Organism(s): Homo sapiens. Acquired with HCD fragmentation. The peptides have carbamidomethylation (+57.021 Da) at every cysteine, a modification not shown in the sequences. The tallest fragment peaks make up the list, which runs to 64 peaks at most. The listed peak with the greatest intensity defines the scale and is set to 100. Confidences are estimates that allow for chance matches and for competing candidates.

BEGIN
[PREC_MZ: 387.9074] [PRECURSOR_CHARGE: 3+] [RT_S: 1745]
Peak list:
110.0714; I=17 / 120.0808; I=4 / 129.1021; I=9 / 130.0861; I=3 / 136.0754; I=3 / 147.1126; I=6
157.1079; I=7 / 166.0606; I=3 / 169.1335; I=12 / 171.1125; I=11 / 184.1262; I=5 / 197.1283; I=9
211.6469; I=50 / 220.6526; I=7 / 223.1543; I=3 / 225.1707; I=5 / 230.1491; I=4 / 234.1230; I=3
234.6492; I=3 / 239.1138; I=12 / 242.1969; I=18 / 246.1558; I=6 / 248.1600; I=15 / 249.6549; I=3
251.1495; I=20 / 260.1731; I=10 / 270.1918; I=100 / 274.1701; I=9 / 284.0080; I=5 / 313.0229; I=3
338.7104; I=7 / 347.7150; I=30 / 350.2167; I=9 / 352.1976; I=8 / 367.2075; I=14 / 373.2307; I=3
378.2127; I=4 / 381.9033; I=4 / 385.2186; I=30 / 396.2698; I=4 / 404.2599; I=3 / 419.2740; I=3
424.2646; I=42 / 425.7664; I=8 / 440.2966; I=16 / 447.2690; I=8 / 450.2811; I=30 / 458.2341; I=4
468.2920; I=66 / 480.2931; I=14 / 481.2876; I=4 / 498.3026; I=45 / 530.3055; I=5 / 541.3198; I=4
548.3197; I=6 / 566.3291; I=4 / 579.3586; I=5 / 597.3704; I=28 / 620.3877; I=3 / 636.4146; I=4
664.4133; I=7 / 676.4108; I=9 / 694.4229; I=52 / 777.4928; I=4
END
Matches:
1. RIPTPVIHTK (high)
PTMs: none; Molecular formula: C53H92N16O13; Theoretical neutral mass: 1160.7030 Da; Share of listed intensity explained: 76%; Bonds covered: 8 of 9; Neutral mass: 1160.700 Da; Order taken from the database: R1-I2
Fragment annotation:
110.0714 immonium H
129.1021 y1-H2O
130.0861 y1-NH3
147.1126 y1
169.1335 int PV-CO
184.1262 b3 2+
197.1283 int PV
223.1543 int IH-CO
230.1491 y2-H2O
234.6492 b4 2+
239.1138 int HT
242.1969 a2
248.1600 y2
249.6549 y4 2+
251.1495 int IH
270.1918 b2
274.1701 b5-H2O 2+
338.7104 y6-H2O 2+
347.7150 y6 2+
350.2167 b3-NH3
352.1976 int IHT
367.2075 y3-H2O
381.9033 precursor-H2O 3+
385.2186 y3
440.2966 a4
447.2690 int PVIH
450.2811 b4-H2O
468.2920 b4
480.2931 y4-H2O
498.3026 y4
548.3197 b5-NH3
579.3586 y5-H2O
597.3704 y5
636.4146 a6
664.4133 b6
676.4108 y6-H2O
694.4229 y6
777.4928 b7